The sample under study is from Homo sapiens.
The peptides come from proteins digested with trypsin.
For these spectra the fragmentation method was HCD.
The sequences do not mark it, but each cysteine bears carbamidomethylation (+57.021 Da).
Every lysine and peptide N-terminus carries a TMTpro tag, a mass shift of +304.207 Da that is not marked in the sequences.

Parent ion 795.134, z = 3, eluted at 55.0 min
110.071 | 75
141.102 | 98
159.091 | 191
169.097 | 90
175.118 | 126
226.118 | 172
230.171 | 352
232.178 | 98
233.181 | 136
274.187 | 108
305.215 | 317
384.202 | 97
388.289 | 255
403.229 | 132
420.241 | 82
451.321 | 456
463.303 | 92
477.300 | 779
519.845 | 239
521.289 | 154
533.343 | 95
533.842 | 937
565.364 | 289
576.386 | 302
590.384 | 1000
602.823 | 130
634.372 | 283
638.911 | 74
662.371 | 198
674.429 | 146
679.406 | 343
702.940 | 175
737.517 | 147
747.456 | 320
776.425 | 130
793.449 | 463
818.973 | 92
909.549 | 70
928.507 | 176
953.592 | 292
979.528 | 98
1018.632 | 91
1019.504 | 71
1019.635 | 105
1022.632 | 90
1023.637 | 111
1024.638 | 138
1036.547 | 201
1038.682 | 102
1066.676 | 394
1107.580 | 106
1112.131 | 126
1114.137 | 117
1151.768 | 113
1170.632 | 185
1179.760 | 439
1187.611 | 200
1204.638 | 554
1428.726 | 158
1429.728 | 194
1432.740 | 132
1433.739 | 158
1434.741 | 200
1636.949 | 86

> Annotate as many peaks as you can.
141.10 [PA-CO internal]; 159.09 [imm. W]; 169.10 [PA internal]; 226.12 [PAG internal]; 305.22 [intact tag]; 451.32 [y1]; 477.30 [b3^2]; 533.84 [b4^2]; 565.36 [y2]; 590.38 [b5^2]; 602.82 [y8^2]; 638.91 [b6^2]; 674.43 [b7^2]; 679.41 [y3]; 702.94 [b8^2]; 737.52 [b1]; 776.43 [y4-NH3]; 793.45 [y4]; 953.59 [b3]; 979.53 [y5]; 1036.55 [y6]; 1038.68 [a4]; 1066.68 [b4]; 1107.58 [y7]; 1151.77 [a5]; 1179.76 [b5]; 1187.61 [y8-NH3]; 1204.64 [y8]

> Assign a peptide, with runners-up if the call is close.
KSELLPAGWNNNK - near certain, 99%